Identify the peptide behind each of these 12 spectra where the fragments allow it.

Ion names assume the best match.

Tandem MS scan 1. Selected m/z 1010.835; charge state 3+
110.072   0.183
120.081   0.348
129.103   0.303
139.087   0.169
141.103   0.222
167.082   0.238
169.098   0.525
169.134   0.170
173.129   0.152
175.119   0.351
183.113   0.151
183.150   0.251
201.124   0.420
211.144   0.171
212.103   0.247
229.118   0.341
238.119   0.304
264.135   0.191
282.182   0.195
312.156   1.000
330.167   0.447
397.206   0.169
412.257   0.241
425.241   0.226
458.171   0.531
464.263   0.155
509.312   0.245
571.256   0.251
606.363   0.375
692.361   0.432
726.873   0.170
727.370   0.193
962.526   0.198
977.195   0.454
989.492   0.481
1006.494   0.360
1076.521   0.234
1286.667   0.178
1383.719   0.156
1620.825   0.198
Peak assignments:
175.12  y1+
201.12  a2+
229.12  b2+
282.18  internal LPA
312.16  b3-H2O+
330.17  b3+
397.21  internal DIPA
425.24  b4-H2O+
692.36  y13++
726.87  y14-H3PO4++
727.37  y14-H3PO4++ isotope
989.49  y9+
1076.52  y10+
1286.67  y12+
1383.72  y13+
1620.83  y16-H3PO4+
Suggested sequence: DLTLPALPNM(ox)DIPAS(ph)PPLSPSDISSVER as its M+2 isotope
ID confidence: 85%

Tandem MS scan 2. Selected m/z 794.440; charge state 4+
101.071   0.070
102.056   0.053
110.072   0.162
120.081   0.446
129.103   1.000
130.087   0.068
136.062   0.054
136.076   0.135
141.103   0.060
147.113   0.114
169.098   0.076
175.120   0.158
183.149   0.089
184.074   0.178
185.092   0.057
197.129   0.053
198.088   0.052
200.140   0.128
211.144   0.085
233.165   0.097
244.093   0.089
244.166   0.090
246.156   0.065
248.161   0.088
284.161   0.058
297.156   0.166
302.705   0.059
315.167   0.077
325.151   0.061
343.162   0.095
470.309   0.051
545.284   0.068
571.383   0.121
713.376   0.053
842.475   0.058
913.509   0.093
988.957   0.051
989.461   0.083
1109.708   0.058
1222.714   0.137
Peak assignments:
102.06  imm(E)
110.07  imm(H)
175.12  y1+
200.14  b2+
470.31  y4+
842.48  y8+
913.51  y9+
1222.71  y12+
Suggested sequence: AKPAPPHVNPPVSS(ph)PPVAKPLVAAEATPVVR as its M+1 isotope
ID confidence: 45%
Next best: AKPAPPHVNPPVS(ph)SPPVAKPLVAAEATPVVR as its M+1 isotope (15%)

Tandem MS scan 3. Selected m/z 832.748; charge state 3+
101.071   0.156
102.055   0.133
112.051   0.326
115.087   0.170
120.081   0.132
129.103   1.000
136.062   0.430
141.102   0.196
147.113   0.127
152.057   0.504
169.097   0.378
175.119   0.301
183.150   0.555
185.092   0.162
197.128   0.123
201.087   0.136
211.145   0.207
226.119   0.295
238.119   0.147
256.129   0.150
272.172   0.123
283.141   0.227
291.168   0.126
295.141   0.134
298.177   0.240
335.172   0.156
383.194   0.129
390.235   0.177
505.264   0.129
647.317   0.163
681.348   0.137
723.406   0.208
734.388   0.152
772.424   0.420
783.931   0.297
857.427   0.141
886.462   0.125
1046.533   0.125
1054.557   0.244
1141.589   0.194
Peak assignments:
101.07  imm(Q)
129.10  y1-H2O+
147.11  y1+
238.12  internal SPA-H2O
256.13  internal SPA
283.14  internal PAN
291.17  y3+
298.18  internal PIS
383.19  b4-NH3+
390.24  y4+
505.26  y5+
734.39  b8-H3PO4+
772.42  y8+
886.46  y9+
1046.53  b11-H3PO4+
1054.56  y11+
1141.59  y12+
Suggested sequence: DGVKPPAS(ph)PSQPISPANPAVDVGSK as its M+1 isotope
ID confidence: 80%
Next best: DGVKPPASPS(ph)QPISPANPAVDVGSK as its M+1 isotope (10%)

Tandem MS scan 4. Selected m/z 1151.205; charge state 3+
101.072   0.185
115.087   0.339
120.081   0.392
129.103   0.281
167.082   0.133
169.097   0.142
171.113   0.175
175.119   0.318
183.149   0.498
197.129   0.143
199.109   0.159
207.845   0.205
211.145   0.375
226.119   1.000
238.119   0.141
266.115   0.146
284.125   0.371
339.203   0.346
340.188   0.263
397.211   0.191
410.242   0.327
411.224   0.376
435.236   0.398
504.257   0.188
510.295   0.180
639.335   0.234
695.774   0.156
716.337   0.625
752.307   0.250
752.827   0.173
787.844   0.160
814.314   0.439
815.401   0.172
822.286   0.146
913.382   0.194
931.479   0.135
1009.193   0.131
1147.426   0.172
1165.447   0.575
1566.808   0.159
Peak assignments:
101.07  imm(Q)
171.11  a2+
175.12  y1+
199.11  b2+
339.20  internal PQI
340.19  internal PIE
410.24  internal PQIA
411.22  internal PIEA
435.24  y3+
504.26  y4-H3PO4+
510.30  internal PIEAV
639.34  internal PIEAVE
716.34  y6-H3PO4+
814.31  y6+
815.40  y7-H3PO4+
822.29  b7+
913.38  y7+
1147.43  b10-H2O+
1165.45  b10+
1566.81  y14-H3PO4+
Suggested sequence: TPS(ph)PTEESQQPQIAIVPIEAVEIVPDS(ph)PYR as its M+1 isotope
ID confidence: 50%
Next best: T(ph)PSPTEESQQPQIAIVPIEAVEIVPDS(ph)PYR as its M+1 isotope (15%); TPSPT(ph)EESQQPQIAIVPIEAVEIVPDS(ph)PYR as its M+1 isotope (10%); TPSPTEES(ph)QQPQIAIVPIEAVEIVPDS(ph)PYR as its M+1 isotope (5%)

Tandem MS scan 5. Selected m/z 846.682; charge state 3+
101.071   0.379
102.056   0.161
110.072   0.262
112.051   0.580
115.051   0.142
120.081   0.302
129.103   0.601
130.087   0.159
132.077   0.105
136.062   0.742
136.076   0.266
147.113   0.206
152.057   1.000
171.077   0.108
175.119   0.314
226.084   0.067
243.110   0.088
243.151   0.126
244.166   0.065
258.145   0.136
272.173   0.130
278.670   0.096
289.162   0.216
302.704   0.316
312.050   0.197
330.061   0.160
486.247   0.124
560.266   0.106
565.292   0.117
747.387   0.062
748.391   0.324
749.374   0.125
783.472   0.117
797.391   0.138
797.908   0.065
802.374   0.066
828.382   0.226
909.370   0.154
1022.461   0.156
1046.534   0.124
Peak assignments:
101.07  imm(Q)
102.06  imm(E)
115.05  b2+
129.10  y1-H2O+
130.09  y1-NH3+
136.08  imm(Y)
147.11  y1+
226.08  b3-NH3+
243.11  b3+
258.15  y2-H2O+
486.25  y4-H2O+
Suggested sequence: GGQGGYTSDMQS(ph)PGRSSDAGGDLEK as its M+1 isotope
ID confidence: 20%
Next best: GGQGGYTSDMQSPGRSS(ph)DAGGDLEK as its M+1 isotope (15%); GGQGGYTSDMQSPGRS(ph)SDAGGDLEK as its M+1 isotope (10%)

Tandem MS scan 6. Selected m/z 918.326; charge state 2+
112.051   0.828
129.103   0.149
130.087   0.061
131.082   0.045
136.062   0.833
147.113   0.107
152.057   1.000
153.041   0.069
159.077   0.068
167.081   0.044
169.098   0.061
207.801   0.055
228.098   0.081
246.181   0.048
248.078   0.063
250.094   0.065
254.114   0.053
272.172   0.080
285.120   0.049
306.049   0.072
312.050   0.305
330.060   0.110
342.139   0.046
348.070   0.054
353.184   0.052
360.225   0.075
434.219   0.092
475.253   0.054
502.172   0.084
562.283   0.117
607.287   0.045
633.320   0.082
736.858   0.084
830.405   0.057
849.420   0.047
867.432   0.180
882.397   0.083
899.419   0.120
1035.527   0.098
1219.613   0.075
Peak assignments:
129.10  y1-H2O+
130.09  y1-NH3+
131.08  a2+
147.11  y1+
159.08  b2+
228.10  b3-H3PO4+
246.18  y2+
342.14  b4-H3PO4+
360.23  y3+
475.25  y4+
562.28  y5+
633.32  y6+
830.41  y8-H3PO4+
Suggested sequence: SAS(ph)NTS(ph)LSS(ph)QASDNVK
ID confidence: 20%
Next best: SAS(ph)NT(ph)SLSS(ph)QASDNVK (15%); SASNT(ph)S(ph)LSS(ph)QASDNVK (10%); SAS(ph)NTSLS(ph)S(ph)QASDNVK (10%)

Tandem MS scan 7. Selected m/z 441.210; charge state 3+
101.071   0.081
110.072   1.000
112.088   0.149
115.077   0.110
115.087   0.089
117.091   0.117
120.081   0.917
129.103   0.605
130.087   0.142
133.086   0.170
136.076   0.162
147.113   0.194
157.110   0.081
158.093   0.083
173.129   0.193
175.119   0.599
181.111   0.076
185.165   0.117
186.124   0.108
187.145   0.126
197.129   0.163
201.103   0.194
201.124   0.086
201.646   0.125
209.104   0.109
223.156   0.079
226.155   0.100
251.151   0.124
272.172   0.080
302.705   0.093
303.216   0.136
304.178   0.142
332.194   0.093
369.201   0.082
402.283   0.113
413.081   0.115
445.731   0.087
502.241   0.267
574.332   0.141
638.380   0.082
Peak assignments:
112.09  imm(R-NH3)
120.08  imm(F)
157.11  y1-H2O+
158.09  y1-NH3+
175.12  y1+
201.65  y3++
303.22  y2+
304.18  b2+
402.28  y3+
502.24  b4-H3PO4+
574.33  y5+
Suggested sequence: RFT(ph)DFGDVKR as its M+1 isotope
ID confidence: 99%

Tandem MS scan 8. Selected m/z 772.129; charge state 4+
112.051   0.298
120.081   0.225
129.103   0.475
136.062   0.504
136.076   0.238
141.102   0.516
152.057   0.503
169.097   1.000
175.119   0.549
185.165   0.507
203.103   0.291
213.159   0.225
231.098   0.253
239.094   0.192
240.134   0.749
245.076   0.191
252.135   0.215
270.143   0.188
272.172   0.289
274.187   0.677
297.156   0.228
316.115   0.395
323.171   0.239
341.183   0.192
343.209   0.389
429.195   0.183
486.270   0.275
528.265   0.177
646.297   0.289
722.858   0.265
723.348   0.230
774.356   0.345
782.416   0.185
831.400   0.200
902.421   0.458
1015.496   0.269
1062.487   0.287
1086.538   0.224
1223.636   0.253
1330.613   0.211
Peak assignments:
175.12  y1+
203.10  a2+
231.10  b2+
240.13  internal PAA
252.14  internal ATP-H2O
270.14  internal ATP
297.16  internal PAAG
316.12  internal DEA
341.18  internal ATPA
343.21  y3+
774.36  y15-NH3++
782.42  y16-H3PO4++
831.40  y16++
1223.64  y12-H3PO4+
Suggested sequence: TEPSTTATPAAGVPAAPATAPAVKDEATS(ph)PAR as its M+1 isotope
ID confidence: 50%
Next best: TEPSTTATPAAGVPAAPATAPAVKDEAT(ph)SPAR as its M+1 isotope (10%)

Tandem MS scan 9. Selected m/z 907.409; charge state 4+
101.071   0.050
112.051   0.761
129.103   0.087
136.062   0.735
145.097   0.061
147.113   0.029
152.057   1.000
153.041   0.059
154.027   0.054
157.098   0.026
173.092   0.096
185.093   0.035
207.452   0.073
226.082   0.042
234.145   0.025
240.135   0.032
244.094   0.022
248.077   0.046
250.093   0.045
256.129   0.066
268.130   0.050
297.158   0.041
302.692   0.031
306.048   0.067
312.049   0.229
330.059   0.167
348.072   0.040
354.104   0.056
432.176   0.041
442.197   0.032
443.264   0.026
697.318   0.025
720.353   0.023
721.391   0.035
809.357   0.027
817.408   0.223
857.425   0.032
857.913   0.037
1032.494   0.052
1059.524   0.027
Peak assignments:
101.07  imm(Q)
129.10  y1-H2O+
145.10  a2+
147.11  y1+
173.09  b2+
234.15  y2+
256.13  b3-H3PO4+
354.10  b3+
697.32  b7-H3PO4+
720.35  y6+
817.41  y7+
857.43  y15++
1032.49  y9+
Suggested sequence: TAT(ph)PSEQPSASKTHLS(ph)EKEPAQQSQPTQEQSK as its M+1 isotope
ID confidence: 20%
Next best: TAT(ph)PSEQPSAS(ph)KTHLSEKEPAQQSQPTQEQSK as its M+1 isotope (20%); TAT(ph)PSEQPS(ph)ASKTHLSEKEPAQQSQPTQEQSK as its M+1 isotope (20%); TAT(ph)PSEQPSASKT(ph)HLSEKEPAQQSQPTQEQSK as its M+1 isotope (15%)

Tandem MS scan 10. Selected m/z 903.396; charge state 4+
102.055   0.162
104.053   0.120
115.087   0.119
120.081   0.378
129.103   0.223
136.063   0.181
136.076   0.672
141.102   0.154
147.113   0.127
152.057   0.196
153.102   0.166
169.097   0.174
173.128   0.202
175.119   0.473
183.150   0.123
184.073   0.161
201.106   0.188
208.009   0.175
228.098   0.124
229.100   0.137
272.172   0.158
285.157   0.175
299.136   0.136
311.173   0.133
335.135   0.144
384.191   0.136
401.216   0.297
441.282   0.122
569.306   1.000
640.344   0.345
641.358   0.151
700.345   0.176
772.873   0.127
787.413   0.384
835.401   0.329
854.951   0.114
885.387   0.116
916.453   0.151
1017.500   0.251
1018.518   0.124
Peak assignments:
102.06  imm(E)
104.05  imm(M)
120.08  imm(F)
136.08  imm(Y)
141.10  internal AP-CO
169.10  internal AP
175.12  y1+
201.11  internal PM-CO
228.10  b3-H3PO4+
229.10  internal PM
285.16  y5++
299.14  internal PSN
335.14  internal YGN
384.19  y3-NH3+
401.22  y3+
569.31  y5+
640.34  y6+
772.87  y14++
787.41  y7+
916.45  y8+
1017.50  y9+
Suggested sequence: TS(ph)GNSGQQQTYGNYLSAPMPSNTQTEFAPAPER as its M+1 isotope
ID confidence: 20%
Next best: TSGNS(ph)GQQQTYGNYLSAPMPSNTQTEFAPAPER as its M+1 isotope (15%); TSGNSGQQQTYGNYLS(ph)APMPSNTQTEFAPAPER as its M+1 isotope (10%); TSGNSGQQQT(ph)YGNYLSAPMPSNTQTEFAPAPER as its M+1 isotope (10%)

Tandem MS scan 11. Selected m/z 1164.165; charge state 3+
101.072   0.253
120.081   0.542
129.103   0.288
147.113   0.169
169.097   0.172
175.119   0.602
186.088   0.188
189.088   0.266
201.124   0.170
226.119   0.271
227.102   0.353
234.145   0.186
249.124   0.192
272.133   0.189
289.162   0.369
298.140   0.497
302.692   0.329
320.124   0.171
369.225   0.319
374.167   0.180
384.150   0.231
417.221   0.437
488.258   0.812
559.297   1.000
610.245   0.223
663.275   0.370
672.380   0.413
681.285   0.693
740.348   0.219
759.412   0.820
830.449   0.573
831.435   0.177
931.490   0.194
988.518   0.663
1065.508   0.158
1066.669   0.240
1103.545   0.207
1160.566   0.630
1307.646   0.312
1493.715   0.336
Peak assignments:
101.07  imm(Q)
120.08  imm(F)
169.10  internal AP
175.12  y1+
201.12  internal SI
227.10  internal PE
272.13  y2-NH3+
289.16  y2+
298.14  internal PEA
320.12  internal FGD
417.22  y3+
488.26  y4+
559.30  y5+
672.38  y6+
759.41  y7+
830.45  y8+
931.49  y9+
988.52  y10+
1103.55  y11+
1160.57  y12+
1307.65  y13+
Suggested sequence: SSS(ph)TGPEAPLTEAEDEDSIGEFGDGTASLAAQNR as its M+1 isotope
ID confidence: 20%
Next best: SS(ph)STGPEAPLTEAEDEDSIGEFGDGTASLAAQNR as its M+1 isotope (20%); SSST(ph)GPEAPLTEAEDEDSIGEFGDGTASLAAQNR as its M+1 isotope (20%); S(ph)SSTGPEAPLTEAEDEDSIGEFGDGTASLAAQNR as its M+1 isotope (15%)

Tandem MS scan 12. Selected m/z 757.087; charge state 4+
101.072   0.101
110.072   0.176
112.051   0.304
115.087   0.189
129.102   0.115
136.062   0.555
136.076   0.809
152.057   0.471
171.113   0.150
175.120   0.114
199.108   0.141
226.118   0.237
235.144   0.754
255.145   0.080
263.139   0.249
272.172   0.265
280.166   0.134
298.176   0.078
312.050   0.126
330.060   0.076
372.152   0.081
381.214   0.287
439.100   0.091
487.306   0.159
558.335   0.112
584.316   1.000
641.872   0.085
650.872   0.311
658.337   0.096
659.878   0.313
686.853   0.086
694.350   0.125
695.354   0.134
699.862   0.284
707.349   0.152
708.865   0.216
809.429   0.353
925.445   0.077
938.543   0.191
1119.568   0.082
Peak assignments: none
Suggested sequence: no reliable match

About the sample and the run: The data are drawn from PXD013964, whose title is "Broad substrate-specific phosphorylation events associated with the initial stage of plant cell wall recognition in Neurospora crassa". Species of origin: Neurospora crassa. The proteins were cleaved with trypsin. The instrument used was Q Exactive.